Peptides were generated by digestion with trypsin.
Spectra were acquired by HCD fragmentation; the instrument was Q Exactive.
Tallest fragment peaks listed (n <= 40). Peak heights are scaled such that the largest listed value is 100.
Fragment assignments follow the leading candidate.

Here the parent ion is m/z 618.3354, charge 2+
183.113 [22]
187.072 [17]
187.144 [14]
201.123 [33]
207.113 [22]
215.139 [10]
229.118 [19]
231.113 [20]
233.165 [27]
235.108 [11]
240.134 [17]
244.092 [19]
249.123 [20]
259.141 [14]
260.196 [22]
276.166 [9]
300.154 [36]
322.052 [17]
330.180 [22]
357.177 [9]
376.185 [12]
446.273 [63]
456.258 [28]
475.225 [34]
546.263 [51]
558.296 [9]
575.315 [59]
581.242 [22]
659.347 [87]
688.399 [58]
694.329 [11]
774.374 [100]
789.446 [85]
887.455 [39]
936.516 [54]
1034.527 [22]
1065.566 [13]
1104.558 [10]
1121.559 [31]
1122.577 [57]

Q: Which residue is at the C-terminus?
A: The residue is arginine (R).

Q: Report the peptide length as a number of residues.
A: The peptide has 11 residues.

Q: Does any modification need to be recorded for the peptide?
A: No.

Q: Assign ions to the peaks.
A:
y7: 789.446
y4: 446.273
y5: 575.315
y6: 688.399
y10: 1122.577
y8: 936.516
b3: 300.154
y2-NH3: 259.141
y9: 1065.566
y2: 276.166

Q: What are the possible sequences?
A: LGEFTLEGITR
Match confidence: secure, 99%

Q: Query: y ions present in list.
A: y2, y4, y5, y6, y7, y8, y9 and y10.

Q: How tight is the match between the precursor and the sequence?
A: The calculated m/z is 618.3352, so the error is +0.4 ppm.

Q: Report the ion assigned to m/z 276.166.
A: At m/z 276.166: y2, corresponding to the last 2 residues (TR), charge 1+.